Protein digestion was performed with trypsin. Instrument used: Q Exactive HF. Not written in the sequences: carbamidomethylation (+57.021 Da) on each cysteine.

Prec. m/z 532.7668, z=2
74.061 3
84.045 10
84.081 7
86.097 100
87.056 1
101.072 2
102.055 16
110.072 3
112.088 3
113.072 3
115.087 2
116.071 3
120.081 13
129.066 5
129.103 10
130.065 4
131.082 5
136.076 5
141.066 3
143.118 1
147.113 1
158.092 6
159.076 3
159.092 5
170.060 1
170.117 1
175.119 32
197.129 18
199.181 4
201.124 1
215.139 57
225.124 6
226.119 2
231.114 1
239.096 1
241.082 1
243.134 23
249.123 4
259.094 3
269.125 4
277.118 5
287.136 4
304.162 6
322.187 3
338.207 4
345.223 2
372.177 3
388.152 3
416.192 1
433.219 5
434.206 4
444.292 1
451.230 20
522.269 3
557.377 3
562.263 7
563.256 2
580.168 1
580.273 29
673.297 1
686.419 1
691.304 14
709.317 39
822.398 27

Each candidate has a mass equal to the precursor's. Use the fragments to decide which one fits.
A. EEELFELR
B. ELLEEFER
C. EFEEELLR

ELLEEFER (B). b and y ions matched: 2 for A, 7 for B and 2 for C.

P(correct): 0.99
Annotated peaks: imm. E-H2O 84.045, imm. L/I 86.097, a1 102.055, imm. R-NH3 112.088, imm. F 120.081, y1-NH3 158.092, y1 175.119, a2 215.139, b2-H2O 225.124, int. EE-H2O 241.082, b2 243.134, int. EF-CO 249.123, int. EE 259.094, int. EF 277.118, y2-NH3 287.136, y2 304.162, b3-H2O 338.207, int. LEE 372.177, y3-H2O 433.219, y3-NH3 434.206, y3 451.230, y4-H2O 562.263, y4 580.273, y5-H2O 691.304, y5 709.317, y6 822.398
Probably mixed in: GTIKVGEEVEIVGIR (3+), giving b2 159.076, y3 345.223, y4 444.292, y5 557.377, y6 686.419